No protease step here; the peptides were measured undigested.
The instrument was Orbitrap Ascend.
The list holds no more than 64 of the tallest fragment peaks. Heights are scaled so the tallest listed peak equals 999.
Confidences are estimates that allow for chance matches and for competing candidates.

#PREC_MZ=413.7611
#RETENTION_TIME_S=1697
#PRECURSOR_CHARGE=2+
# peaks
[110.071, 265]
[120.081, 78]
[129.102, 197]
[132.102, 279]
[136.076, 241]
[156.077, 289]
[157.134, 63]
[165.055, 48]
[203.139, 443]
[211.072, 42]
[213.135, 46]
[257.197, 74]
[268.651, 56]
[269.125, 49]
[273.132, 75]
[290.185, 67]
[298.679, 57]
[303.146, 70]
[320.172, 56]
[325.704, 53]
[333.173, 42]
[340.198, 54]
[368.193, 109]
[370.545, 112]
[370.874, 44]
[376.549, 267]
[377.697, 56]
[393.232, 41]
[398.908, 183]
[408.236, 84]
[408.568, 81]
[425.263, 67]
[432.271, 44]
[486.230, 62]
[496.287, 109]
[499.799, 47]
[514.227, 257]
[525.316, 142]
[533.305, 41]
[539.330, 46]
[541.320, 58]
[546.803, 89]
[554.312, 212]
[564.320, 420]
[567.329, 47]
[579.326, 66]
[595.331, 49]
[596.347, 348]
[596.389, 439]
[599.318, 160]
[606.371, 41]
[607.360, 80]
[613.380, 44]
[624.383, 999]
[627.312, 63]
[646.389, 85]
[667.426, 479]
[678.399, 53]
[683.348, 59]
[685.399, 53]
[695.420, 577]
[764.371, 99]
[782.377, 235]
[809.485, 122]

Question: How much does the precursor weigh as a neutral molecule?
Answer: 825.508 Da, the result of (m/z minus 1.00728) times 2.

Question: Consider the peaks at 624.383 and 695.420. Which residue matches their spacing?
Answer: Here the gap is 71.037, a match for alanine (A) with its residue mass of 71.037.

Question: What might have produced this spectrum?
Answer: KKGGPGVAL
Conf.: secure

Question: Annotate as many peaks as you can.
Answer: 624.383 (b(7)), 695.420 (b(8)), 667.426 (a(8)), 203.139 (y(2)), 596.389 (a(7)), 132.102 (y(1)), 525.316 (b(6)), 607.360 (b(7)-NH3), 257.197 (b(2)), 340.198 (internal KGGP), 678.399 (b(8)-NH3), 269.125 (internal GGPG), 606.371 (b(7)-H2O)